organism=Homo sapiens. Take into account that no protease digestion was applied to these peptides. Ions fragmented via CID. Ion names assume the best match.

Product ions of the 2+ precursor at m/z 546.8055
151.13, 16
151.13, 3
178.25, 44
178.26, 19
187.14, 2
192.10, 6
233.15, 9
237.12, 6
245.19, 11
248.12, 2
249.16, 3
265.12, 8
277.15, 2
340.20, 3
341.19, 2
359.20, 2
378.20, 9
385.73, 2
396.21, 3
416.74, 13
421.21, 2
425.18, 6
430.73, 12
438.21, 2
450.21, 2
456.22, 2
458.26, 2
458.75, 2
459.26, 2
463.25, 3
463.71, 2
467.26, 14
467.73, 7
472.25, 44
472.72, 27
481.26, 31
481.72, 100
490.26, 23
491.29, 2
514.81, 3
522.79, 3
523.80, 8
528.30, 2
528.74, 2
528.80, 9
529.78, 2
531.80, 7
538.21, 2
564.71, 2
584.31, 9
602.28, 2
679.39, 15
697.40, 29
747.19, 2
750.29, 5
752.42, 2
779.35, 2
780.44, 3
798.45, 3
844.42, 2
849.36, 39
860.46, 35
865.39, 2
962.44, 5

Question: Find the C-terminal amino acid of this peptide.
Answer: That is leucine or isoleucine (L/I).

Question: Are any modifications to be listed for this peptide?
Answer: No.

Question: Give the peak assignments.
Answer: 233.15 y2+; 396.21 y3+; 752.42 y6+; 341.19 b3+; 456.22 b4+; 584.31 b5+; 697.40 b6+; 860.46 b7+; 430.73 b7++; 481.26 b8++; 378.20 y3-H2O+; 491.29 y4-H2O+; 438.21 b4-H2O+; 679.39 b6-H2O+; 340.20 b6-H2O++; 472.25 b8-H2O++

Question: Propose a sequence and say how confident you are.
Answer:
1. SPRDKIYTI	high

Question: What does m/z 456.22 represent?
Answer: At m/z 456.22: b4+, corresponding to the first 4 residues (SPRD), charge 1+.

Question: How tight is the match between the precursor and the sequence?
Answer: Since the calculated m/z is 546.8060, the error works out to -1.0 ppm.

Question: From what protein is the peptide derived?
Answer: Glutamate receptor ionotropic, NMDA 2A (GRIN2A, Q12879), residues 1112 to 1120.